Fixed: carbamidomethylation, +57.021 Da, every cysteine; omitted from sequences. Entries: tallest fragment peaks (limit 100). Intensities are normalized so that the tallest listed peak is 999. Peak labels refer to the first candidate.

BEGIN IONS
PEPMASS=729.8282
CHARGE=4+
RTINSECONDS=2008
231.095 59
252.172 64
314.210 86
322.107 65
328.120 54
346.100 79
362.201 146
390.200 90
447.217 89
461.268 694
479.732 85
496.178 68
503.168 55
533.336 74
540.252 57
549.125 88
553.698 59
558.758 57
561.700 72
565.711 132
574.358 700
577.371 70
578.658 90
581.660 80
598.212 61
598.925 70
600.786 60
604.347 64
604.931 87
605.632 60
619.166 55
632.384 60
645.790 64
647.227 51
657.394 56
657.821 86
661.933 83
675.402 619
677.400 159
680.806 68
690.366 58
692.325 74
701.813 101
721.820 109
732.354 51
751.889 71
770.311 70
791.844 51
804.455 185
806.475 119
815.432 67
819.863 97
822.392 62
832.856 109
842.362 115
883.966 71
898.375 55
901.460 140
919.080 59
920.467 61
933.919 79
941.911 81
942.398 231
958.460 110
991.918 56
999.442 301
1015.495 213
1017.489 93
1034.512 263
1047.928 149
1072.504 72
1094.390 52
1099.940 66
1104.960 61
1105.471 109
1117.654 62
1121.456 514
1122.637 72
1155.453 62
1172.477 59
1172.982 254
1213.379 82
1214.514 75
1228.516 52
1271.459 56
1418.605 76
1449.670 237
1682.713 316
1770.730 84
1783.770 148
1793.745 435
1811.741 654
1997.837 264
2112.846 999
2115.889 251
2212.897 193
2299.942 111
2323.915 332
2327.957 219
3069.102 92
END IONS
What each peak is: [(231.095, "internal TE"), (314.210, "internal TIV"), (362.201, "y4"), (461.268, "y5"), (574.358, "y6"), (657.394, "y7-H2O"), (675.402, "y7"), (690.366, "b6"), (804.455, "y8"), (832.856, "b14-H2O²⁺"), (901.460, "y9-H2O"), (941.911, "b16²⁺"), (1017.489, "y10-NH3"), (1034.512, "y10"), (1047.928, "b18-H2O²⁺"), (1104.960, "y20-H2O²⁺"), (1105.471, "y20-NH3²⁺"), (1121.456, "b19²⁺"), (1228.516, "b21²⁺"), (1418.605, "b12"), (1682.713, "b14"), (1783.770, "a15"), (1793.745, "b15-H2O"), (1811.741, "b15"), (1997.837, "b17"), (2112.846, "b18")]
Top hit: KPVSFMMSEDHEYTEADDETIVTGGK [fairly high, 90%]
Mods: none
Elemental formula: C124H190N30O47S2
Calculated mass: 2915.2841 Da
Bonds covered: 11 of 25
Protein: DNA helicase RecQ (SAMN05444388_103268, A0A1M5KZ55)
Organism: Flavobacterium johnsoniae

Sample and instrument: Sample origin: Flavobacterium johnsoniae. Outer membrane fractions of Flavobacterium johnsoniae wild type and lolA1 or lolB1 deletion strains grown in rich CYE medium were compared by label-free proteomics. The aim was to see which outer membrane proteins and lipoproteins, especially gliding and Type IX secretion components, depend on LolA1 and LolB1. Enzymatic digestion was performed using trypsin. Measurements were performed with timsTOF Pro as the instrument.